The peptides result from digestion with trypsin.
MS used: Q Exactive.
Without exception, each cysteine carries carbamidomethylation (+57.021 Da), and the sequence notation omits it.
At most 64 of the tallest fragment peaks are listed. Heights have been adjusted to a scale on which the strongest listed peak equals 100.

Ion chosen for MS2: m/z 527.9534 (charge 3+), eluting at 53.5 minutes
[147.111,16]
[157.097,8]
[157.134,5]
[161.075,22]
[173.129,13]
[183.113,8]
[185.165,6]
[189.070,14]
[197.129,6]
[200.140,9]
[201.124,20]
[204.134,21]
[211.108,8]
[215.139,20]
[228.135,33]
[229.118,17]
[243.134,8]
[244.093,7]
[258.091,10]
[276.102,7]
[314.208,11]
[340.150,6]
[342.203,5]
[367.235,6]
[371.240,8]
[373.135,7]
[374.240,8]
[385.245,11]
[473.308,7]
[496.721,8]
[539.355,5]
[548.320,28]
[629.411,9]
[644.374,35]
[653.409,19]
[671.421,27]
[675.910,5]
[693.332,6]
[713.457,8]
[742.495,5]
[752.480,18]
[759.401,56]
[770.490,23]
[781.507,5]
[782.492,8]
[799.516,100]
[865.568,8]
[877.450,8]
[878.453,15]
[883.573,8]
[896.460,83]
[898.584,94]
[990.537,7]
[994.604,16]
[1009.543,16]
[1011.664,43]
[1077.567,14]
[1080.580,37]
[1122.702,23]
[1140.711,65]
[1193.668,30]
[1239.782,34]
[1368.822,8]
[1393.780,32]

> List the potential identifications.
1. GMSLIALHN(deam)GGGVGIGK (firm)

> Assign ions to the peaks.
147.111 y1 | 204.134 y2 | 374.240 y4 | 473.308 y5 | 644.374 y8 | 759.401 y9 | 896.460 y10 | 1009.543 y11 | 1080.580 y12 | 1193.668 y13 | 1393.780 y15 | 189.070 b2 | 276.102 b3 | 258.091 b3-H2O | 161.075 a2 | 228.135 internal-GIG | 314.208 internal-SLI | 385.245 internal-SLIA

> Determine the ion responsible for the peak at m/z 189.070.
mz=189.070; ion=b2; description=the first 2 residues (GM), charge 1+

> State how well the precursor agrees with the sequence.
m/z calculated: 527.9521. Resulting error: +2.5 ppm.

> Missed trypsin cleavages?
Missed sites: 0.

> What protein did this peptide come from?
Urocanate hydratase (hutU, A0A0B7GRK8, Treponema phagedenis), residues 577 to 593.